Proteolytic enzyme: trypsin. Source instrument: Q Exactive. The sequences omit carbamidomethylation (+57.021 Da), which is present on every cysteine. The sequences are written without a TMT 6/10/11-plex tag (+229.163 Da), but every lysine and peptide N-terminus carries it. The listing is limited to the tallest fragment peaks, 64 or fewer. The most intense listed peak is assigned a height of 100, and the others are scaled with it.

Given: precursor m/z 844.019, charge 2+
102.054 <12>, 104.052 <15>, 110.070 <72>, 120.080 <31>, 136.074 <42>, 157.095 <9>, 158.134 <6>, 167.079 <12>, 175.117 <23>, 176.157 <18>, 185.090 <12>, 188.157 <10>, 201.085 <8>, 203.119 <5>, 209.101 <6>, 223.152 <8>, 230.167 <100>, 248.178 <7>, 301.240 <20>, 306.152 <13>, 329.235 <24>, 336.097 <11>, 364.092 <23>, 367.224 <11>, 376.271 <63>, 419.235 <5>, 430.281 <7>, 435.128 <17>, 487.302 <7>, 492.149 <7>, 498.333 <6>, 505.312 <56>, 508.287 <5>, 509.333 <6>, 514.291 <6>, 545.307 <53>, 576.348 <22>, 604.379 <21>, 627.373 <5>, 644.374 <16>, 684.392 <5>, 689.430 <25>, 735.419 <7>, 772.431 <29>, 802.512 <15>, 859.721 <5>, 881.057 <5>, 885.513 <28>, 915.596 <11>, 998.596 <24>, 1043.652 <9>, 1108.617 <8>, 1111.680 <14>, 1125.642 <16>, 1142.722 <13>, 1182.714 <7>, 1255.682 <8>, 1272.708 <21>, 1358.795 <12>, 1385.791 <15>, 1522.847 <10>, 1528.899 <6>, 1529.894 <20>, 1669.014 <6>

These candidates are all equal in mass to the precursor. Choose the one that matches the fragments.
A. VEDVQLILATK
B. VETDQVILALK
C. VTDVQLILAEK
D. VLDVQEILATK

C, VTDVQLILAEK.

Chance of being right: 99%
Assigned peaks: 102.05 (imm E); 201.09 (AE internal); 230.17 (tag ion); 301.24 (a1); 329.24 (b1); 376.27 (y1); 430.28 (b2); 487.30 (y2-H2O); 505.31 (y2); 545.31 (b3); 576.35 (y3); 644.37 (b4); 689.43 (y4); 772.43 (b5); 802.51 (y5); 885.51 (b6); 915.60 (y6); 998.60 (b7); 1043.65 (y7); 1111.68 (b8); 1142.72 (y8); 1182.71 (b9); 1358.80 (y10)